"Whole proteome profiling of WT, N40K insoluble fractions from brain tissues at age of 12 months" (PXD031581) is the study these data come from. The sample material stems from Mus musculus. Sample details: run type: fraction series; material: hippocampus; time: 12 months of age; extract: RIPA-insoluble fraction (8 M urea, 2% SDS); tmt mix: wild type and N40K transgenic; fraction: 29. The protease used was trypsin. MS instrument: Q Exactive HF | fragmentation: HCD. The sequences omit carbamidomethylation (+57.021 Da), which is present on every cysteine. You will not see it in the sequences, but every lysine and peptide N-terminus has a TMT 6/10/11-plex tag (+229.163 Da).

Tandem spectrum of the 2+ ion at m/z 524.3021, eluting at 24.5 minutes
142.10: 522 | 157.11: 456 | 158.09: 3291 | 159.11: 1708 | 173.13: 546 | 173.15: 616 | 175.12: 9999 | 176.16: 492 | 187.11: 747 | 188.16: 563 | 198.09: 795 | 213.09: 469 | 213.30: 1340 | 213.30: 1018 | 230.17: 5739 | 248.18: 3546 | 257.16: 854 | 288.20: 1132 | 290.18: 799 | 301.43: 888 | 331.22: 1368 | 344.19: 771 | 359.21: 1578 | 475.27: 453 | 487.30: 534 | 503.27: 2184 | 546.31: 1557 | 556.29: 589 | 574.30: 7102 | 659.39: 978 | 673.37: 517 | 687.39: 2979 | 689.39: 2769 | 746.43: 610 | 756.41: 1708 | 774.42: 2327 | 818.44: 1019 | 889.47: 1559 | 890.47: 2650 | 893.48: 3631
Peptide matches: {"EGSALSVR": 0.99}
Modifications: only the fixed ones; Calculated monoisotopic mass: 1046.5923 Da; Explained intensity: 69%; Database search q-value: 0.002; Protein match: ATP-sensitive inward rectifier potassium channel 10 (Kcnj10, Q9JM63); Organism: Mus musculus; Residues whose order the peaks leave open: G2-S3
Fragment ions: y1-H2O = 157.11, y1-NH3 = 158.09, int(SV-CO) = 159.11, y1 = 175.12, int(SV) = 187.11, cleaved tag = 230.17, y2-NH3 = 257.16, a1 = 331.22, y3-NH3 = 344.19, b1 = 359.21, a3 = 475.27, b3 = 503.27, a4 = 546.31, b4-H2O = 556.29, b4 = 574.30, a5 = 659.39, b5 = 687.39, y7 = 689.39, a6 = 746.43, b6-H2O = 756.41, b6 = 774.42